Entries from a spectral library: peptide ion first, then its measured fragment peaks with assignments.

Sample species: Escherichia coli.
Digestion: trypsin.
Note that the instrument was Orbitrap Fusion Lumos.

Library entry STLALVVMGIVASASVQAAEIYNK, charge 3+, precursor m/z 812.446
166.122[9]; 178.287[100]; 243.134[12] (int. EI); 244.129[11] (y2-NH3+); 261.156[15] (y2+); 284.160[30] (b3-H2O+); 294.144[16]; 302.171[9] (b3+)
325.187[10]; 341.219[10] (int. GIVA); 355.198[9] (b4-H2O+); 373.208[28] (b4+); 373.227[11]; 400.182[8] (int. QAAE); 401.222[10] (int. VMGI); 424.219[26] (y3+)
458.298[12] (a5+); 486.292[14] (b5+); 571.325[10]; 585.360[19] (b6+); 666.346[15] (y5+); 737.382[18] (y6+); 808.418[26] (y7+); 904.570[9]
936.479[23] (y8+); 1035.548[12] (y9+); 1122.581[14] (y10+); 1193.615[14] (y11+); 1280.645[17] (y12+); 1351.686[19] (y13+)
Match confidence: 99%

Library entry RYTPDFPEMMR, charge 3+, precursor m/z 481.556
128.082[4]; 129.102[2]; 130.098[8]; 157.108[1] (y1-H2O+); 158.092[1] (y1-NH3+); 175.119[9] (y1+); 178.284[1]; 178.288[4]
191.118[1]; 199.108[7] (int. TP); 213.087[5] (int. PD); 227.103[9] (int. PE); 244.129[4]; 245.642[2]; 261.090[2] (int. EM); 263.088[1] (int. MM)
275.150[1]; 289.133[3] (y2-NH3+); 303.145[1] (b2-NH3+); 306.159[3] (y2+); 314.150[3]; 320.172[2] (b2+); 323.146[2] (y5-H2O++); 332.151[32] (y5++)
333.150[2]; 353.193[1]; 355.209[1]; 358.143[3] (int. PEM); 377.193[2]; 393.224[2] (a3+); 401.214[5]; 403.208[1] (b3-H2O+)
405.686[1] (y6++); 420.174[2] (y3-NH3+); 421.219[16] (b3+); 437.200[20] (y3+); 454.277[1]; 535.299[2]; 548.232[4] (y4-H2O+); 561.314[8]
566.242[34] (y4+); 568.240[2]; 589.273[3]; 599.316[1]; 616.273[4] (b5-NH3+); 627.274[2]; 633.299[100] (b5+); 646.269[3] (y5-NH3+)
663.295[51] (y5+); 692.373[1]; 752.372[4] (a6+); 762.357[1] (b6-H2O+); 780.367[14] (b6+); 810.363[3] (y6+); 815.498[1]; 859.398[1]
Match confidence: 99%

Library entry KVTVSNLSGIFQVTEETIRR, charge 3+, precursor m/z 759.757
173.128[7] (int. VT-CO); 175.119[10] (y1+); 178.286[13]; 183.149[11]; 185.128[4]; 187.144[6] (int. TI-CO); 200.176[4] (a2+); 201.123[5] (int. VT)
202.082[3] (int. SN); 210.160[4] (b2-H2O+); 211.144[3] (b2-NH3+); 215.139[2] (int. TI); 216.098[7]; 228.170[8] (b2+); 235.119[4]; 244.165[4]
276.134[2] (int. FQ); 282.181[2]; 284.171[2]; 286.139[2]; 293.197[2]; 315.166[3] (int. SNL); 329.218[4] (b3+); 337.701[2] (y5++)
348.203[2]; 400.292[5] (a4+); 402.198[2] (int. TVSN); 428.287[3] (b4+); 502.279[2] (y8++); 545.351[2] (y4+); 566.308[2] (y9++); 639.843[3] (y10++)
648.382[3]; 662.364[2]; 674.394[4] (y5+); 696.387[2] (y11++); 712.381[5]; 713.385[6]; 719.876[2]; 724.897[7] (y12++)
730.375[2]; 742.445[2] (b7+); 748.080[2]; 753.755[4] (precursor-H2O+++); 754.085[6] (precursor-NH3+++); 768.412[19] (y13++); 810.431[2]; 824.955[11] (y14++)
833.463[3]; 834.466[3]; 851.442[3]; 873.464[2] (y15-NH3++); 873.965[3] (y15-NH3++ M+1); 880.467[3]; 881.468[3]; 881.975[16] (y15++)
882.436[2]; 886.499[3] (b9+); 887.457[7] (y7-NH3+); 897.461[3]; 898.465[5]; 904.484[4] (y7+); 916.486[3] (y16-H2O++); 916.983[6] (y16-NH3++)
925.491[66] (y16++); 925.543[2]; 933.533[2]; 966.523[3]; 975.027[25] (y17++); 986.526[3] (y8-NH3+); 993.550[2]; 994.553[2]
996.530[2]; 997.530[2]; 999.586[3] (b10+); 1003.540[8]; 1016.546[8] (y18-H2O++); 1025.499[7]; 1025.550[100] (y18++); 1025.601[6]
1033.517[3]; 1052.575[2]; 1053.574[2]; 1066.078[3] (y19-H2O++); 1066.580[5] (y19-NH3++); 1075.085[35] (y19++); 1080.077[4]; 1091.548[3]
1114.587[3] (y9-NH3+); 1165.600[6]; 1166.603[9]; 1218.653[2]; 1228.606[5]; 1261.651[6] (y10-NH3+); 1278.680[3] (y10+); 1279.684[4] (y10+ M+1)
1432.762[2]; 1518.789[3] (y13-NH3+); 1519.795[4] (y13-NH3+ M+1); 1536.822[2]
Match confidence: 99%

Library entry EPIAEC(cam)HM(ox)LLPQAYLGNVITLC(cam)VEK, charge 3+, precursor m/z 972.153
166.123[9]; 178.288[68]; 181.097[9]; 186.124[13]; 187.144[12] (int. IT-CO); 198.124[20] (int. PQ-CO); 209.092[12] (b2-H2O+); 211.144[12] (int. PI)
215.139[10] (int. IT); 226.119[91] (int. PQ); 227.102[11] (b2+); 239.106[52]; 240.134[12]; 244.165[17]; 247.144[16]; 249.160[10]
258.145[20] (y2-H2O+); 260.106[13] (int. C(cam)V); 271.140[10] (int. GNV); 276.155[13] (y2+); 294.181[11]; 297.156[91] (int. PQA); 320.124[13]; 339.203[11] (int. LPQ)
378.185[10]; 383.229[12]; 393.213[12] (b4-H2O+); 426.197[10]; 432.224[20]; 433.208[9]; 445.133[10] (int. C(cam)HM(ox)); 460.219[24] (int. PQAY)
535.255[46] (y4+); 545.309[9]; 573.303[16] (int. PQAYL); 645.211[11]; 648.339[25] (y5+); 744.852[18] (b13-H2O++); 749.387[61] (y6+); 819.346[22] (b7-H2O+)
862.471[67] (y7+); 871.380[17]; 902.381[18]; 961.540[22] (y8+); 966.380[45] (b8-H2O+); 984.391[14] (b8+); 1015.467[15]; 1028.008[13]
1033.476[12] (b9-CH4SO+); 1051.468[12]; 1075.580[20] (y9+); 1079.466[61] (b9-H2O+); 1097.477[33] (b9+); 1128.549[22]; 1132.604[81] (y10+); 1146.562[26] (b10-CH4SO+)
1192.548[100] (b10-H2O+); 1210.560[72] (b10+); 1245.684[33] (y11+); 1408.741[17] (y12+); 1428.726[13]; 1480.787[14]; 1704.897[19] (y15+)
Match confidence: 99%